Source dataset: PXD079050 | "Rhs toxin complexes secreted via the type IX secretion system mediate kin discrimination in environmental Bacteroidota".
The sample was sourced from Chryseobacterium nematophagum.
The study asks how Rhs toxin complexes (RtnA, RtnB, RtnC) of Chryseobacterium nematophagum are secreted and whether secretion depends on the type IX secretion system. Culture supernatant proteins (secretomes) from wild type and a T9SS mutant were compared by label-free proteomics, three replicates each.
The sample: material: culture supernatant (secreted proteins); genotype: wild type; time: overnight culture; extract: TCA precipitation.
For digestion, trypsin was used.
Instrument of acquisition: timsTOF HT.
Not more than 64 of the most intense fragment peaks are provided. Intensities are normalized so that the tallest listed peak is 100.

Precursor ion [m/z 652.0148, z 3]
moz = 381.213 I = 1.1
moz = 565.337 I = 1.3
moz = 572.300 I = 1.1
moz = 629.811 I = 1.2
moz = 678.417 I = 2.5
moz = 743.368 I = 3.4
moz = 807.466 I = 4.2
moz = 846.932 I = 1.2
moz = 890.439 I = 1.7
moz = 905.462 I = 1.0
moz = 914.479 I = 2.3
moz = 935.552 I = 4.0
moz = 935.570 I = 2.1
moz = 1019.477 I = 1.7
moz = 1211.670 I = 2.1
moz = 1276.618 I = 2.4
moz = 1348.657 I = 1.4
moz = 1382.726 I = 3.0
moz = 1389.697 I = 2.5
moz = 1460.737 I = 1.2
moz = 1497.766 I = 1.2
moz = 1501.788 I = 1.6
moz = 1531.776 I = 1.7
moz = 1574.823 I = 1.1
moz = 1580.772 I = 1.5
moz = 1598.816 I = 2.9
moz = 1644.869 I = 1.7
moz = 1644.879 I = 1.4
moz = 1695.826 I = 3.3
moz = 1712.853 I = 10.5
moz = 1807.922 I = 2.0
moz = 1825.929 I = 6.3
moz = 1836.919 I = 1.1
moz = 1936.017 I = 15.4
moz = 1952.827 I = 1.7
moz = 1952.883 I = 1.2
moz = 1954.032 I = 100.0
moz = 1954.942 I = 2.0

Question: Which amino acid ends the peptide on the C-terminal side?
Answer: K = lysine.

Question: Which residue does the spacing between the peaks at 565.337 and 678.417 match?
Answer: Subtraction gives 113.080, which matches the residue mass of leucine or isoleucine (L/I) (113.084).

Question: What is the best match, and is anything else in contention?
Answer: KINTDGNFEKEILAAYK (confident)

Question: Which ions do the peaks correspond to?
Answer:
m/z 1954.03: p+
m/z 1712.85: y15+
m/z 1825.93: y16+
m/z 807.47: y7+
m/z 935.55: y8+
m/z 743.37: b7+
m/z 1695.83: y15-NH3+
m/z 1382.73: y12+
m/z 1598.82: y14+
m/z 1389.70: b12+
m/z 678.42: y6+
m/z 1276.62: b11+
m/z 1211.67: y10+
m/z 1807.92: b16+
m/z 890.44: b8+
m/z 1644.87: b15+
m/z 1019.48: b9+
m/z 1580.77: y14-H2O+
m/z 565.34: y5+
m/z 629.81: b11-H2O++
m/z 1497.77: y13+
m/z 572.30: b5+
m/z 381.21: y3+